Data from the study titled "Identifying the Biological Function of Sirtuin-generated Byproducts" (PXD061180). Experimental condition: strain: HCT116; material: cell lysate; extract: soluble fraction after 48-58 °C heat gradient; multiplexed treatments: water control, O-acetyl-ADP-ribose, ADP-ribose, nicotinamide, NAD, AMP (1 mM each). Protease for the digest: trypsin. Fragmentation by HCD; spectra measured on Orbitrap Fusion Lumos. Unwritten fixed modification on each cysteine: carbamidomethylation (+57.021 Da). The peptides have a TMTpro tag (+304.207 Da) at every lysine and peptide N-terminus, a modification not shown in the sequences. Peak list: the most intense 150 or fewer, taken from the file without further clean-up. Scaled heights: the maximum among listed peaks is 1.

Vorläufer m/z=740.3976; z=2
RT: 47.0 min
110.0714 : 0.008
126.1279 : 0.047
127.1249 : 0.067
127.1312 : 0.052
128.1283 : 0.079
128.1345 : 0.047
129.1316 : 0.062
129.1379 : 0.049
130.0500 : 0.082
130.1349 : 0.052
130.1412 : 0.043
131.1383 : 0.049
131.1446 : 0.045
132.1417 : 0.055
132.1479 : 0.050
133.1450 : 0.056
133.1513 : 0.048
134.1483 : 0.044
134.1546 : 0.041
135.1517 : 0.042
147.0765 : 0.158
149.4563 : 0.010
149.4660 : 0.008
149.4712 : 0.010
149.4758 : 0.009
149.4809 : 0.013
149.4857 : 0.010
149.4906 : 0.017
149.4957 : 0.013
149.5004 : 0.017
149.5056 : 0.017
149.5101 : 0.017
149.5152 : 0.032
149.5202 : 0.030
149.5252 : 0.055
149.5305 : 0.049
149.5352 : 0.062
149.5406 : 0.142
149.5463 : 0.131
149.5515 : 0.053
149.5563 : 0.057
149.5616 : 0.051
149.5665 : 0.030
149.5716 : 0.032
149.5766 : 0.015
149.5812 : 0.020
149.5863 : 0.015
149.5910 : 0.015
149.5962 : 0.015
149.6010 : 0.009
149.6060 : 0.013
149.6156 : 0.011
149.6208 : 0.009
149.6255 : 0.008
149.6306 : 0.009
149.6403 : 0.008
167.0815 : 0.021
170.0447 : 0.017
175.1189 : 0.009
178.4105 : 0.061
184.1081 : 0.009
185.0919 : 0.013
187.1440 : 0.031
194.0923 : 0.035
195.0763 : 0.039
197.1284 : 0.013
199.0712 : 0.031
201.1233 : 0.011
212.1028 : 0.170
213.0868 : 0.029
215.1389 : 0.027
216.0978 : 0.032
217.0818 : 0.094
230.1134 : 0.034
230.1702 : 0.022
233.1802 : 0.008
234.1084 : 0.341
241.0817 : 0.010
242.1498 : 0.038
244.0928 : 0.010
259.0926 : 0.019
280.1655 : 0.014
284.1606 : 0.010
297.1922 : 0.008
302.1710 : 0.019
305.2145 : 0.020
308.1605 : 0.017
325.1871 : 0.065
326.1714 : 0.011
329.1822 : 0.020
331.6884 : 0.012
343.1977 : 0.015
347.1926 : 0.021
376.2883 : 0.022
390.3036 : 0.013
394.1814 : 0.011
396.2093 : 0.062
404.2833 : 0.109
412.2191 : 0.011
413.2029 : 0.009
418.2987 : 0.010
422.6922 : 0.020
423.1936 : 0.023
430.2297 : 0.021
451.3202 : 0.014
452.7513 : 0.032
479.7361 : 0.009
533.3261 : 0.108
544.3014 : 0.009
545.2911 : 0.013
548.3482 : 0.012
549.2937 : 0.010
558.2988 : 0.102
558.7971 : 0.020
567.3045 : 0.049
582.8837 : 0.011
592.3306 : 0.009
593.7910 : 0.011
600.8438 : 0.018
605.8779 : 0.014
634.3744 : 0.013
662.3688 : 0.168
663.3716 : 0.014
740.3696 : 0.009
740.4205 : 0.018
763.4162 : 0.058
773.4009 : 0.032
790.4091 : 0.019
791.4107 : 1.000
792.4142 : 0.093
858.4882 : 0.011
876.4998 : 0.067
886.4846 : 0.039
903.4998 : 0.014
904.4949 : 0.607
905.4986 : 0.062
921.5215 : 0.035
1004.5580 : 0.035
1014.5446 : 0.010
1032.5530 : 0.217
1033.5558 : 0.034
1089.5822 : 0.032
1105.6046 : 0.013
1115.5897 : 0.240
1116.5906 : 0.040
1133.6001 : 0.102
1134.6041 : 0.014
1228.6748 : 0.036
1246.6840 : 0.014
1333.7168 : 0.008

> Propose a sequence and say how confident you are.
VEEEIQTLSQ
Estimated probability: 99%

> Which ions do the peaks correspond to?
126.1279 reporter ion, 127.1249 reporter ion, 127.1312 reporter ion, 128.1283 reporter ion, 128.1345 reporter ion, 129.1316 reporter ion, 129.1379 reporter ion, 130.1349 reporter ion, 130.1412 reporter ion, 131.1383 reporter ion, 131.1446 reporter ion, 132.1417 reporter ion, 132.1479 reporter ion, 133.1450 reporter ion, 133.1513 reporter ion, 134.1483 reporter ion, 134.1546 reporter ion, 135.1517 reporter ion, 147.0765 y1, 187.1440 int(TL-CO), 197.1284 int(TL-H2O), 201.1233 int(LS), 212.1028 int(QT-H2O), 215.1389 int(TL), 216.0978 y2-H2O, 217.0818 y2-NH3, 230.1134 int(QT), 234.1084 y2, 241.0817 int(EE-H2O), 242.1498 int(IQ), 259.0926 int(EE), 284.1606 int(TLS-H2O), 302.1710 int(TLS), 305.2145 intact tag, 325.1871 int(IQT-H2O), 329.1822 y3-H2O, 343.1977 int(IQT), 347.1926 y3, 376.2883 a1, 404.2833 b1, 430.2297 y4-H2O, 533.3261 b2, 634.3744 a3, 662.3688 b3, 663.3716 b3 isotope, 763.4162 a4, 773.4009 b4-H2O, 791.4107 b4, 792.4142 b4 isotope, 876.4998 a5, 886.4846 b5-H2O, 904.4949 b5, 905.4986 b5 isotope, 1004.5580 a6, 1014.5446 b6-H2O, 1032.5530 b6, 1033.5558 b6 isotope, 1105.6046 a7, 1115.5897 b7-H2O, 1116.5906 b7-H2O isotope, 1133.6001 b7, 1134.6041 b7 isotope, 1228.6748 b8-H2O, 1246.6840 b8, 1333.7168 b9

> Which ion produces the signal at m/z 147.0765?
m/z 147.0765 is due to y1, that is, the last residue (Q), charge 1+.

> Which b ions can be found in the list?
b1, b2, b3, b4, b5, b6, b7, b8 and b9.